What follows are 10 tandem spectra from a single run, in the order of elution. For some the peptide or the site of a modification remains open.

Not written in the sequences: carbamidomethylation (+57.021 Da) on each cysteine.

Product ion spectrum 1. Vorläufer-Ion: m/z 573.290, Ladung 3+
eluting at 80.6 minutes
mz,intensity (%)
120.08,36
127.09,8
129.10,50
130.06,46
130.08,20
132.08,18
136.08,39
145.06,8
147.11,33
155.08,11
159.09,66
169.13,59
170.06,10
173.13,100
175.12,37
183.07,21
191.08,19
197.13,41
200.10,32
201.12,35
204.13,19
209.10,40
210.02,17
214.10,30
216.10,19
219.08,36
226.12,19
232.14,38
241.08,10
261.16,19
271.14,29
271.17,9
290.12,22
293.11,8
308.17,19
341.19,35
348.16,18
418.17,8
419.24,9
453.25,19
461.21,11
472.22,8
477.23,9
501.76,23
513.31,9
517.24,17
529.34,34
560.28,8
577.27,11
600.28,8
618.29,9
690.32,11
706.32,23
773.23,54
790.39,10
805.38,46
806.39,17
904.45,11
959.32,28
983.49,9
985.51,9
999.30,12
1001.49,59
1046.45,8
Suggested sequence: SIM(ox)AAAGVPVVEGYH(ox)GK
Match confidence: 35%
Marked peaks:
y1 147.11
y2 204.13
y5 577.27
y6 706.32
y7 805.38
y8 904.45
y9 1001.49
b2 201.12
b3 348.16
b7 618.29
y1-H2O 129.10
y1-NH3 130.08
y9-H2O 983.49
b5-H2O 472.22
b7-H2O 600.28
a2 173.13
int AAG 200.10
int AAAG 271.14
int M(ox)AA 290.12
imm(Y) 136.08

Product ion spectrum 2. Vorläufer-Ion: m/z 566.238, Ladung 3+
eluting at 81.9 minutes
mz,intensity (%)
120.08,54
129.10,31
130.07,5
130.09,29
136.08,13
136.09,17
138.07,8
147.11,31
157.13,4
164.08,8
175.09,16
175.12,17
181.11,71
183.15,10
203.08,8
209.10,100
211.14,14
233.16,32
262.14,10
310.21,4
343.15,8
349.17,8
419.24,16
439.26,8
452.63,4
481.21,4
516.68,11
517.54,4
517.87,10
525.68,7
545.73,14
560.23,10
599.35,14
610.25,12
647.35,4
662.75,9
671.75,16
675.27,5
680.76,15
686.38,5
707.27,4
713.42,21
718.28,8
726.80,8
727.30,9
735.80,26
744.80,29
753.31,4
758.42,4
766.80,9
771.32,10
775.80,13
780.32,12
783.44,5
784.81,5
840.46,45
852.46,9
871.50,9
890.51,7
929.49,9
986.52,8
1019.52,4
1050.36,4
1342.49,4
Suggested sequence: HAPLVEFEEEESDK with a calcium ion in place of two protons (+37.947 Da); the site is not settled
Match confidence: 90%
Marked peaks:
y1 147.11
y2 262.14
y3 349.17
y3^2 175.09
y8 1050.36
y8^2 525.68
y12^2 744.80
y13^2 780.32
b2 209.10
b4 419.24
b6 647.35
b8^2 481.21
b9^2 545.73
b10^2 610.25
b12^2 718.28
b13^2 775.80
y1-H2O 129.10
y1-NH3 130.09
y8-H2O^2 516.68
y12-H2O^2 735.80
y13-H2O^2 771.32
b13-H2O^2 766.80
a2 181.11
precursor-H2O^3 560.23
int PL-CO 183.15
int PL 211.14
int PLV 310.21
int PLVE 439.26
int PLVEFE(ca) 753.31
imm(F) 120.08

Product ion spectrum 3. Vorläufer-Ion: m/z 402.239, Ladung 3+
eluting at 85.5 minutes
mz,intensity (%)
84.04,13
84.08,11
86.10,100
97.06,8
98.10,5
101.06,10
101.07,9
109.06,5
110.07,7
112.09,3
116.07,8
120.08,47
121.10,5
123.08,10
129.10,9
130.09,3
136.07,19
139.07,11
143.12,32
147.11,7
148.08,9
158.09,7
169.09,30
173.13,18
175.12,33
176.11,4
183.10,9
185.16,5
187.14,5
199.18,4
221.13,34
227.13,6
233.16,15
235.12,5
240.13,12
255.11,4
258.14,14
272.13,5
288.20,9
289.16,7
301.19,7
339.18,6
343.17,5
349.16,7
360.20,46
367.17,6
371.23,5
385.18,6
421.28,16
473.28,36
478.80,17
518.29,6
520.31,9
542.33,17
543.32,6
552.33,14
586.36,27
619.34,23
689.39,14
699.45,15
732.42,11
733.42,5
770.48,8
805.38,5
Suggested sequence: TFDK(me)ILIANR
Match confidence: 90%
Elemental formula: C55H93N15O15
Theoretical neutral mass: 1203.6976 Da
Marked peaks:
y1 175.12
y2 289.16
y3 360.20
y4 473.28
y5 586.36
y6 699.45
y7^2 421.28
y8^2 478.80
y9^2 552.33
b5 619.34
b6 732.42
y1-NH3 158.09
y2-NH3 272.13
y3-NH3 343.17
y9-H2O^2 543.32
a2 221.13
int DK(me) 258.14
int DK(me)I 371.23
int FDK(me)I 518.29
imm(L/I) 86.10
imm(R-NH3) 112.09
imm(F) 120.08

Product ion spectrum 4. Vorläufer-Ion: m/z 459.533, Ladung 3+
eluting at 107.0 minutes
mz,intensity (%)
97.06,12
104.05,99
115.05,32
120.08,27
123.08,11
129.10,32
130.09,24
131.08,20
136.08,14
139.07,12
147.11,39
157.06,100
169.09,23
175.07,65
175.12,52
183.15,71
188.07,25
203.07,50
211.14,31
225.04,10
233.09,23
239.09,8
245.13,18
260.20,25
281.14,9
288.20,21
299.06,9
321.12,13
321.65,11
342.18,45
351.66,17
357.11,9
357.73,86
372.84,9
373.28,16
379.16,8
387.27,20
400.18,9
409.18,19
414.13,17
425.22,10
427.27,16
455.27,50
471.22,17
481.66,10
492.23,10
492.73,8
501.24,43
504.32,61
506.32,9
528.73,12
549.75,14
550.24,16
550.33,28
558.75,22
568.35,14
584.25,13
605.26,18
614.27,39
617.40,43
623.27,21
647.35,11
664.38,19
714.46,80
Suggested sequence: MEDALDNYVIR plus a calcium ion in place of two protons (+37.947 Da), site not determined
Match confidence: 90%
Marked peaks:
y1 175.12
y2 288.20
y3 387.27
y4 550.33
y5 664.38
y6^2 409.18
y8^2 501.24
y9^2 558.75
y9^3 372.84
y10^2 623.27
y5-NH3 647.35
y6-H2O^2 400.18
y8-H2O^2 492.23
y8-NH3^2 492.73
y9-H2O^2 549.75
y9-NH3^2 550.24
y10-H2O^2 614.27
a2 233.09
imm(M) 104.05
imm(Y) 136.08

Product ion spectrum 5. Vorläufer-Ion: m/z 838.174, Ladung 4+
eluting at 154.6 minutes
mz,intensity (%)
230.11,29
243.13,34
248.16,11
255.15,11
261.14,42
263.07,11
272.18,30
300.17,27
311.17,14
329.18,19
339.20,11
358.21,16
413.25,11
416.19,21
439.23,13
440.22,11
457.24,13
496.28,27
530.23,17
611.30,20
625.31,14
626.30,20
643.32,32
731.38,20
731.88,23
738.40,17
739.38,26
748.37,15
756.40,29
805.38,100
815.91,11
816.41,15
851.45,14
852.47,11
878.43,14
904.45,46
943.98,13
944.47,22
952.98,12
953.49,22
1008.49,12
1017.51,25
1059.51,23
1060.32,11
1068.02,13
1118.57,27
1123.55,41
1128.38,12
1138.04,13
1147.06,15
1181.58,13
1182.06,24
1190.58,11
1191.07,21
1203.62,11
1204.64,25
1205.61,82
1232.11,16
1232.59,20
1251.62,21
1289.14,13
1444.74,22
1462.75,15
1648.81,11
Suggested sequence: INTQWLLTSGTTEANAWKSTLVWHDTFTK
Match confidence: 75%
Marked peaks:
y2 248.16
y4 496.28
y5 611.30
y6 748.37
y12 1462.75
y12^2 731.88
y16^2 952.98
y17^2 1017.51
y18^2 1068.02
y19^2 1118.57
y20^2 1147.06
y21^2 1190.58
b3 329.18
b4 457.24
b5 643.32
b6 756.40
y12-H2O 1444.74
y13-H2O^2 815.91
y13-NH3^2 816.41
y14-H2O^2 851.45
y16-H2O^2 943.98
y16-NH3^2 944.47
y17-H2O^2 1008.49
y18-NH3^2 1059.51
y20-H2O^2 1138.04
y21-H2O^2 1181.58
y21-NH3^2 1182.06
y22-H2O^2 1232.11
y22-NH3^2 1232.59
y23-NH3^2 1289.14
b3-H2O 311.17
b4-H2O 439.23
b4-NH3 440.22
b5-H2O 625.31
b5-NH3 626.30
b6-H2O 738.40
b6-NH3 739.38
b7-NH3 852.47
int TQ 230.11
int WL-CO 272.18
int WL 300.17
int WLL 413.25
int TQW 416.19
int NTQW 530.23
y16^2 M+1 953.49
y21^2 M+1 1191.07

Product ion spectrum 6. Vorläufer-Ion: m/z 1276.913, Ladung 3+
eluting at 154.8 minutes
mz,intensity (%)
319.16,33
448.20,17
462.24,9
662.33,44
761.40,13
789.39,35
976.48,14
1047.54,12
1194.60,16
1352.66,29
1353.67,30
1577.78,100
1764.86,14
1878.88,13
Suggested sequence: QAIDDDCNQTGQM(ox)TAGLLDWPQGTFASQVTLEGDK picked at isotope +2
Match confidence: 80%
Marked peaks:
y3 319.16
y4 448.20
y6 662.33
y7 761.40
y9 976.48
y10 1047.54
y11 1194.60
y13 1352.66
y15 1577.78
y15^2 789.39
y17 1878.88
y13 M+1 1353.67

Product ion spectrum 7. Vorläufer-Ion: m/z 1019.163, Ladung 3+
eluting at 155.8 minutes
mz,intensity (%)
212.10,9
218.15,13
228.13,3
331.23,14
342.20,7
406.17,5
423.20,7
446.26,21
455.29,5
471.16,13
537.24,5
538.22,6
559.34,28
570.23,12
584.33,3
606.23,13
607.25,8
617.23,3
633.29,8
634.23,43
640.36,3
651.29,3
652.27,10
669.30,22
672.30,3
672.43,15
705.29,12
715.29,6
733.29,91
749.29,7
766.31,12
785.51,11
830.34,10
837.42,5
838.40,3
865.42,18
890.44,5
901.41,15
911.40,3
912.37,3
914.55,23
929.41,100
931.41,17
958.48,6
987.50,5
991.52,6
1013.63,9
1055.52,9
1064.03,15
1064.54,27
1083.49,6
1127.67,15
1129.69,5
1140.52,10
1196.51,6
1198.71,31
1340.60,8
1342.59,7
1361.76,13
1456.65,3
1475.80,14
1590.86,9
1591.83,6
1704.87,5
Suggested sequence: M(ox)ADHYVPVPGGPNNN(deam)NYANVELILDIAK
Match confidence: 50%
Alternative assignments: M(ox)ADHYVPVPGGPNN(deam)NNYANVELILDIAK, 25%; M(ox)ADHYVPVPGGPNNNN(deam)YANVELILDIAK, 10%; M(ox)ADHYVPVPGGPN(deam)NNNYANVELILDIAK, 10%
Marked peaks, taking the likeliest candidate:
y2 218.15
y3 331.23
y4 446.26
y5 559.34
y6 672.43
y7 785.51
y8 914.55
y10 1127.67
y11 1198.71
y12 1361.76
y13 1475.80
y15 1704.87
y17^2 958.48
y20^2 1064.03
b4 471.16
b5 634.23
b6 733.29
b7 830.34
b8 929.41
b10 1083.49
b11 1140.52
y20-NH3^2 1055.52
b5-CH4SO 570.23
b6-CH4SO 669.30
b6-H2O 715.29
b8-CH4SO 865.42
b8-H2O 911.40
a5 606.23
a8 901.41
int PN 212.10
int VEL 342.20
int PGGPN 423.20
int VELI 455.29
int PGGPNN 537.24
y20^2 M+1 1064.54

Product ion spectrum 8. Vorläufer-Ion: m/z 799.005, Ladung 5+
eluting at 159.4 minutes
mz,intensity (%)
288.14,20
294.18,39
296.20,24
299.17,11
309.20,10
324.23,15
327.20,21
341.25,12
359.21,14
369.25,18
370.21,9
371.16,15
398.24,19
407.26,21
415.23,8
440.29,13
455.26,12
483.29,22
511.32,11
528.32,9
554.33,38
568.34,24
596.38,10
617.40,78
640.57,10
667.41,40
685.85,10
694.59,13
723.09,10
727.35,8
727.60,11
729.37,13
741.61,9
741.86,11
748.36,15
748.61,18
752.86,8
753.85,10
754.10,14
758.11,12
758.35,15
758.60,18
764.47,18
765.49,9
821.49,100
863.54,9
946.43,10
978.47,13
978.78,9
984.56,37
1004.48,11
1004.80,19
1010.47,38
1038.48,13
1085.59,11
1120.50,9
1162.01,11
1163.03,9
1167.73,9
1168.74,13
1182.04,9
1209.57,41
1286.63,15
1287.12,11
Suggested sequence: AIAIAAGVPVVPGTDSPISSLHEAHEFSNTYGFPIIFK with a calcium ion in place of two protons (+37.947 Da); the site is not settled
Match confidence: 40%
Marked peaks:
y2 294.18
y3 407.26
y5 617.40
y5^2 309.20
y7 821.49
y8 984.56
y9 1085.59
y27^3 1010.47
b4 369.25
b5 440.29
b6 511.32
b7 568.34
b8 667.41
b9 764.47
b10 863.54
a4 341.25
int VPV 296.20
int AAGV 299.17
int PII 324.23
int AIAA 327.20
int PGTD 371.16
int GFPI 415.23

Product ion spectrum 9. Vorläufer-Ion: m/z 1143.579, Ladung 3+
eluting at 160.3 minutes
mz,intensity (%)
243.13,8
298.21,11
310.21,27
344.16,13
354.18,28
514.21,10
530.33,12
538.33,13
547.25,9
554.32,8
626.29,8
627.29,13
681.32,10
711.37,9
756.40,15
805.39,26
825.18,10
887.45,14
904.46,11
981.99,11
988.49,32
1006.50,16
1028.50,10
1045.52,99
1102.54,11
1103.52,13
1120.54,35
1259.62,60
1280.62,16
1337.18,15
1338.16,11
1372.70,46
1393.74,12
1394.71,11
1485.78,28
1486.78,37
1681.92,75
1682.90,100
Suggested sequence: LALYTACGGVNPQQ(deam)CLPVLLDVGTNNEELLR
Match confidence: 30%
Alternative assignments: LALYTACGGVNPQQCLPVLLDVGTNNEELLR picked at isotope +1, 30%; LALYTACGGVNPQ(deam)QCLPVLLDVGTNNEELLR, 25%; LALYTACGGVN(deam)PQQCLPVLLDVGTNNEELLR, 5%
Marked peaks, taking the likeliest candidate:
y4 530.33
y7 887.45
y8 988.49
y9 1045.52
y11 1259.62
y12 1372.70
y13 1485.78
y15 1681.92
b3 298.21
b10 1006.50
b11 1120.54
y6-NH3 756.40
y9-NH3 1028.50
b11-H2O 1102.54
b11-NH3 1103.52
int EL 243.13
int LPV 310.21
y13 M+1 1486.78

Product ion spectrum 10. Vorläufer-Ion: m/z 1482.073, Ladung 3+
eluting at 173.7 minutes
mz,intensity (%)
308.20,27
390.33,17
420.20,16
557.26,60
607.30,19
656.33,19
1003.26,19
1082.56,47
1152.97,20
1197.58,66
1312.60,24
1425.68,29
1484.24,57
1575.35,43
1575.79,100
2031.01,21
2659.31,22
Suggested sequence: LWESMSTQAFLPSPPLPSDILTYTELVLDDQGQLVHMNR picked at isotope +2
Match confidence: 55%
Marked peaks:
y3 420.20
y4 557.26
y5 656.33
y9 1082.56
y10 1197.58
y11 1312.60
y12 1425.68
y17 2031.01
b24-NH3 2659.31
int PPL 308.20

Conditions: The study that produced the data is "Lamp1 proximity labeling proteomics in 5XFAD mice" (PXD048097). The material is from Mus musculus. Protease: trypsin. Peptides were fragmented with HCD and the spectra were recorded on Q Exactive.